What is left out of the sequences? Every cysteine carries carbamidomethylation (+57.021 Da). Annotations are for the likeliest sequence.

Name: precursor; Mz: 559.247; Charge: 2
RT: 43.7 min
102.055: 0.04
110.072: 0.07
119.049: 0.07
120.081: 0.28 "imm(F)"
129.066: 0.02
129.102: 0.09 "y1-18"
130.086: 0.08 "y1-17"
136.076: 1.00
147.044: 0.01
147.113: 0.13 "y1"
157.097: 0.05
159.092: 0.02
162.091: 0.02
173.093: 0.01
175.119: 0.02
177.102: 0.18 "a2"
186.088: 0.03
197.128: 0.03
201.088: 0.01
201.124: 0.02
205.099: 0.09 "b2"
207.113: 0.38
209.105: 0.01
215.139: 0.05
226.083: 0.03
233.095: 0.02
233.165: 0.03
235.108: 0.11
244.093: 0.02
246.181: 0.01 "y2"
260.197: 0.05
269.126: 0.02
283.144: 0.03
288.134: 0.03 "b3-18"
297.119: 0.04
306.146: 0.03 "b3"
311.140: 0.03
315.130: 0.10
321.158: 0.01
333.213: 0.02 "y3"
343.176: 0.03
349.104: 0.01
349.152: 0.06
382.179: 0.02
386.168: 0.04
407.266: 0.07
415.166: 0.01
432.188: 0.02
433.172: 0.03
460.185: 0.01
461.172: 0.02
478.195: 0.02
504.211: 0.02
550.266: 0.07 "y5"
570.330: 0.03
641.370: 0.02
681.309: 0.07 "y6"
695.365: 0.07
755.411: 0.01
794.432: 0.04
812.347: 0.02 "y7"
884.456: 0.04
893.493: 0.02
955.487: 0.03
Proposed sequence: GFTMMGCSVK (0.99)
Elemental formula: C46H76N12O14S3
Theoretical neutral mass: 1116.4766 Da
Matched intensity: 27%
Cleavages seen: 7 of 9
Residues the ladder does not order: G1-F2, G6-C7
Probably co-isolated: YAENAYFIK, 2+, precursor 559.78. Ions: b2 = 235.108; y2 = 260.197; y3 = 407.266; b4 = 478.195; y4 = 570.330; y5 = 641.370; y6 = 755.411; y7 = 884.456; y8 = 955.487

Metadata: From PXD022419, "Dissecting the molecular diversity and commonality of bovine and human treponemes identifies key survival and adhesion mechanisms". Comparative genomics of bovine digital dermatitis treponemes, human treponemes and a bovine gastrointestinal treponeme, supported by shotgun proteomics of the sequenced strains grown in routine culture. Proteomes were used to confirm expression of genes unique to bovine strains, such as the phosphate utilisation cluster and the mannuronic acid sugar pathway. Sample details: material: cell pellet. The proteins underwent trypsin digestion. Measured on Q Exactive.